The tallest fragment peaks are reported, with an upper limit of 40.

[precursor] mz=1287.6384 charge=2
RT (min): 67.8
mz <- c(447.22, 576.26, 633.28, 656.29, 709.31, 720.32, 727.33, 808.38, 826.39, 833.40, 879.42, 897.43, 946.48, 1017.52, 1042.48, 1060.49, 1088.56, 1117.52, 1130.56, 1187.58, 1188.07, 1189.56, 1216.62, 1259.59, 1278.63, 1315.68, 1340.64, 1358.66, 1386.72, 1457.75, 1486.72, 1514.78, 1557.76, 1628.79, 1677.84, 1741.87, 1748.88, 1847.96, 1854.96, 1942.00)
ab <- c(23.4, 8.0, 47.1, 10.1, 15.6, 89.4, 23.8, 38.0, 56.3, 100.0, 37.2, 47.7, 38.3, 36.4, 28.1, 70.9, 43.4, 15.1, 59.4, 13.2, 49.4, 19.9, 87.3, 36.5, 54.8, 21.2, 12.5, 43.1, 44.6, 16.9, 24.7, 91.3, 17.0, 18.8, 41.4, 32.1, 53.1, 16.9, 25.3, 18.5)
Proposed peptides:
1. SINPDEAVAYGAAVQAAILSGEGNEK 99%
Modified residues: none
Monoisotopic mass: 2573.2609 Da
Error: +0.5 ppm
Share of listed intensity explained: 95%
Bonds covered: 19 of 25
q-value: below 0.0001
Precursor neutral mass: 2573.262 Da
Order not shown by the fragments: S1-I2, P4-E6, G23-K26
Peak assignments:
* 447.22 = y4
* 576.26 = y5
* 633.28 = y6
* 656.29 = b6
* 709.31 = b7-H2O
* 720.32 = y7
* 727.33 = b7
* 808.38 = b8-H2O
* 826.39 = b8
* 833.40 = y8
* 879.42 = b9-H2O
* 897.43 = b9
* 946.48 = y9
* 1017.52 = y10
* 1042.48 = b10-H2O
* 1060.49 = b10
* 1088.56 = y11
* 1117.52 = b11
* 1130.56 = y23^2+
* 1187.58 = y24^2+
* 1216.62 = y12
* 1259.59 = b13
* 1278.63 = precursor-H2O^2+
* 1315.68 = y13
* 1340.64 = b14-H2O
* 1358.66 = b14
* 1386.72 = y14
* 1457.75 = y15
* 1486.72 = b15
* 1514.78 = y16
* 1557.76 = b16
* 1628.79 = b17
* 1677.84 = y17
* 1741.87 = b18
* 1748.88 = y18
* 1847.96 = y19
* 1854.96 = b19
* 1942.00 = b20

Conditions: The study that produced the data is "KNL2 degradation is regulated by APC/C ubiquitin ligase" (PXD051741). The analysed material came from Arabidopsis thaliana. Experimental condition: extract: IgG bead affinity purification, in-gel tryptic digest. Enzymatic digestion was performed using trypsin. The mass spectrometer used for acquisition was maXis.